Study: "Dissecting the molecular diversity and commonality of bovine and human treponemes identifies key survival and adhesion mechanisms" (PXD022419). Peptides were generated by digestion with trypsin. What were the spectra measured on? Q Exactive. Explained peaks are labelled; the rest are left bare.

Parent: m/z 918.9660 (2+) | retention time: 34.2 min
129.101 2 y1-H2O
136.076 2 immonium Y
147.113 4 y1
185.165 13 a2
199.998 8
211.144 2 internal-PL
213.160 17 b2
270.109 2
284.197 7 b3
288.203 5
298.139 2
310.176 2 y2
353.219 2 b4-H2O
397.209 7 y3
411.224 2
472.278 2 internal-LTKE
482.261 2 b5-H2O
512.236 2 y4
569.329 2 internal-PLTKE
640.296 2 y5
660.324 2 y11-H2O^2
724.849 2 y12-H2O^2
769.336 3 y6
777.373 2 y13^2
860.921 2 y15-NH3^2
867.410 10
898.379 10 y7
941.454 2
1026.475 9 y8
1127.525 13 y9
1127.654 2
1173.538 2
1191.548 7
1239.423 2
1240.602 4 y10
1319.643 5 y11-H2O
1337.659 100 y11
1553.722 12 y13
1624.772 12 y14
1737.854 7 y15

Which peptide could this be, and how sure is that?
1. VLASEPLTKEEQDSYK: 0.99

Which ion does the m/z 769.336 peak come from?
The m/z 769.336 peak is y6, meaning the last 6 residues (EQDSYK), charge 1+.

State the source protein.
Uronate isomerase (uxaC, A0A0B7H3E9, Treponema phagedenis), residues 259 to 274.